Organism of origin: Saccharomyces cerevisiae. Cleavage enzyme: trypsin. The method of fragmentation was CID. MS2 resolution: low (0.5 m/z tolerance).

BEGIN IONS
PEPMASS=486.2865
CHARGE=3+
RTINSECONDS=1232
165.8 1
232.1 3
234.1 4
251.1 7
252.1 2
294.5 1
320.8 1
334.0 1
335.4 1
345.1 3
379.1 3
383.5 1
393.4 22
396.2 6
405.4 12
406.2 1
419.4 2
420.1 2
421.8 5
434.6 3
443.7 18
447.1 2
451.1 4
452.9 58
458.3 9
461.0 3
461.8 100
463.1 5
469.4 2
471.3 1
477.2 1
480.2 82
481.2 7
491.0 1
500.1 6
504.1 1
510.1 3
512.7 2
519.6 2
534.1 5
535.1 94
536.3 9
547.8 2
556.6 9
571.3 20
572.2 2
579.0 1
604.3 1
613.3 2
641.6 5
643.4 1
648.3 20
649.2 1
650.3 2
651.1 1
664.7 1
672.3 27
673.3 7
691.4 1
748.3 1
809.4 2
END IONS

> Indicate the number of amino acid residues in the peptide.
Number of residues: 10.

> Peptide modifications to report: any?
Yes, it carries an iTRAQ 8-plex tag on the N-terminus.

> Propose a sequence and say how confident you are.
(itraq8)-DDIHTLLLGR
Estimated probability: 99%

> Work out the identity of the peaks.
461.8 y8++ | 535.1 b2+ | 480.2 prec-H2O+++ | 452.9 y8-H2O++ | 672.3 y6+ | 393.4 b4++ | 571.3 y5+ | 648.3 b3+ | 443.7 b5++ | 405.4 y7++ | 536.3 b2+ iso1 | 458.3 y4+ | 556.6 b7++ | 673.3 y6+ iso1 | 396.2 y7-H2O++ | 500.1 b6++ | 434.6 b5-H2O++ | 345.1 y3+ | 232.1 y2+ | 547.8 b7-H2O++ | 572.2 y5+ iso1 | 649.2 b3+ iso1

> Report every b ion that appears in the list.
b2, b3, b4, b5, b6 and b7.

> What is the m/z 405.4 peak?
Identity of m/z 405.4: y7++ - the last 7 residues (HTLLLGR), charge 2+.

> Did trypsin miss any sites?
Count: 0.

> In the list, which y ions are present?
y2, y3, y4, y5, y6, y7 and y8.